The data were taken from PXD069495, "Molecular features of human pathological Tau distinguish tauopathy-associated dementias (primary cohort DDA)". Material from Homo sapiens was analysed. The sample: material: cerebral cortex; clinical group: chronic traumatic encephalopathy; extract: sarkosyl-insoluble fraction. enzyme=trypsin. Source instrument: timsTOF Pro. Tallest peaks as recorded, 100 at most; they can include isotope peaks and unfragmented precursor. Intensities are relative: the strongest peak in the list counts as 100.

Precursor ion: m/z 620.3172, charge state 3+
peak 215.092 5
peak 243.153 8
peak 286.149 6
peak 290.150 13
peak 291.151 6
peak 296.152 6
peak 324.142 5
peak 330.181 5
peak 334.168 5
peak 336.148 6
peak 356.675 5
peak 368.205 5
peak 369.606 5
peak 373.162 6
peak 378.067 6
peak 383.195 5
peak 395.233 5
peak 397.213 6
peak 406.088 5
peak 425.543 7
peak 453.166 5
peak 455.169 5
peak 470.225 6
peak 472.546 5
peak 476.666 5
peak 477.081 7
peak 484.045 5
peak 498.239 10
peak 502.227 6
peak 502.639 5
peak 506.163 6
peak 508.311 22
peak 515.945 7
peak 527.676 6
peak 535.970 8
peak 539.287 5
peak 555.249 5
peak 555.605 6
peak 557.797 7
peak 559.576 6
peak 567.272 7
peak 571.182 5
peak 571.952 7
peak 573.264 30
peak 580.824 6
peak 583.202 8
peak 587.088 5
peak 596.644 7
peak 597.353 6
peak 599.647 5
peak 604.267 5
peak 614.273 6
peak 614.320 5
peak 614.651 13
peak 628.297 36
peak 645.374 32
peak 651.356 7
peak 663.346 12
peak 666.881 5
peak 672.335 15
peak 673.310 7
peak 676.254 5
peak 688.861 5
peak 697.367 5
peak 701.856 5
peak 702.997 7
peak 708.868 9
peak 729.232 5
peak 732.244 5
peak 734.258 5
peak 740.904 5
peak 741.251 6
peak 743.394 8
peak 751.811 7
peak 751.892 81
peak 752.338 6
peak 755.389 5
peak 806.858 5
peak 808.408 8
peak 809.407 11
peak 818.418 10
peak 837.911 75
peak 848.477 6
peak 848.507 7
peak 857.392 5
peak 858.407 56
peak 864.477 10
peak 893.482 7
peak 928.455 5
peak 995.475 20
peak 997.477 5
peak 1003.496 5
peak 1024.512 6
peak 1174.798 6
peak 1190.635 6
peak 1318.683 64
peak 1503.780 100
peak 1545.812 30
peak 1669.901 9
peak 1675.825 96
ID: AIGDPSPLIHWVAPDDR
Confidence in the match: 0.99
Other candidates: none in contention
Modified residues: none
Molecular formula: C84H127N23O25
Monoisotopic mass: 1857.9373 Da
Explained intensity: 40%
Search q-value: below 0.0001
Protein: Leucine-rich repeat and fibronectin type-III domain-containing protein 2 (LRFN2, Q9ULH4)
Observed mass: 1857.930 Da
Order not shown by the fragments: P5-S6, P7-I9, P14-D15, D16-R17
Assigned peaks:
  751.892 y13²⁺
  837.911 y15²⁺
  1318.683 y11
  858.407 y7
  645.374 internal PSPLIH
  573.264 y5
  508.311 internal PSPLI
  995.475 y8
  672.335 y6
  290.150 y2
  614.651 parent-NH3³⁺
  809.407 y14²⁺
  498.239 y8²⁺
  864.477 b9
  596.644 y16³⁺
  502.227 y4
  555.249 y5-H2O
  614.320 parent-H2O³⁺
  395.233 internal PSPL
  383.195 internal IGDP